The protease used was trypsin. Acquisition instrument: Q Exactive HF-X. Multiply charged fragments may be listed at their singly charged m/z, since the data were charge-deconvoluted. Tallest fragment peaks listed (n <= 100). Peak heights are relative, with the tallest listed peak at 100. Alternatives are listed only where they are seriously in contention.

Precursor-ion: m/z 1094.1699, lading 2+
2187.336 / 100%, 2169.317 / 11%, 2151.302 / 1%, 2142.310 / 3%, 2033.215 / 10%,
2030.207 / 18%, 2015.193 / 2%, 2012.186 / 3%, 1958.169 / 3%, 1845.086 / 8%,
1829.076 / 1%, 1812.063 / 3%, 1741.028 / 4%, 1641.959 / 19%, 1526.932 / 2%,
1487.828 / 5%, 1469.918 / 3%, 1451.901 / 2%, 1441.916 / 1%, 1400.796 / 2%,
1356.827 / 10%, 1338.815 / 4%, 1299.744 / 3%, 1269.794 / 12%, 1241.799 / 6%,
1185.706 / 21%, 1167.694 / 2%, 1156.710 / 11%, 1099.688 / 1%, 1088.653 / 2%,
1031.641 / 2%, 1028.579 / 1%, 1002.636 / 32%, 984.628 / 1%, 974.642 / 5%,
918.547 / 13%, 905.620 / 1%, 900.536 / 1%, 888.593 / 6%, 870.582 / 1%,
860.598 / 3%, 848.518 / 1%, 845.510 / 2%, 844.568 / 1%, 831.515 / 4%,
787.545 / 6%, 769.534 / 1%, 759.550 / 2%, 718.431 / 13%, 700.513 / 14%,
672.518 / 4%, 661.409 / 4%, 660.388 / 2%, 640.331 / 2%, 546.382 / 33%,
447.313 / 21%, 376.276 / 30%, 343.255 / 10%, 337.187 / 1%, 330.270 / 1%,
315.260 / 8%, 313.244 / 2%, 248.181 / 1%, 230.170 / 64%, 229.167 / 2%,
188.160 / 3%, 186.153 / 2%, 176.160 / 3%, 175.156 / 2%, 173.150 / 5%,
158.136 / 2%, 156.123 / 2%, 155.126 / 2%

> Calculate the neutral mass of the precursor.
First m/z − 1.00728, then × 2: 2186.325 Da.

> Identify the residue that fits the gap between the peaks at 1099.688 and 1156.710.
gap=57.022; residue=glycine (G); residue mass=57.021

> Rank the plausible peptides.
[TMT6plex]-IK[TMT6plex]STNPGISIGDVAK[TMT6plex] [99%]

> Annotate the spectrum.
y1 = 376.276 | y2 = 447.313 | y3 = 546.382 | y4 = 661.409 | y5 = 718.431 | y6 = 831.515 | y7 = 918.547 | y9 = 1088.653 | y10 = 1185.706 | y11 = 1299.744 | y12 = 1400.796 | y13 = 1487.828 | y14 = 1845.086 | b1 = 343.255 | b2 = 700.513 | b3 = 787.545 | b4 = 888.593 | b5 = 1002.636 | b6 = 1099.688 | b7 = 1156.710 | b8 = 1269.794 | b9 = 1356.827 | b10 = 1469.918 | b11 = 1526.932 | b12 = 1641.959 | b13 = 1741.028 | b14 = 1812.063 | y7-H2O = 900.536 | y10-H2O = 1167.694 | b3-H2O = 769.534 | b4-H2O = 870.582 | b5-H2O = 984.628 | b9-H2O = 1338.815 | b10-H2O = 1451.901 | a1 = 315.260 | a2 = 672.518 | a3 = 759.550 | a4 = 860.598 | a5 = 974.642 | a8 = 1241.799 | a10 = 1441.916 | precursor = 2187.336 | internal-K[TMT6plex]STN = 660.388 | cleaved tag = 230.170

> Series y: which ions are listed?
y1, y2, y3, y4, y5, y6, y7, y9, y10, y11, y12, y13 and y14.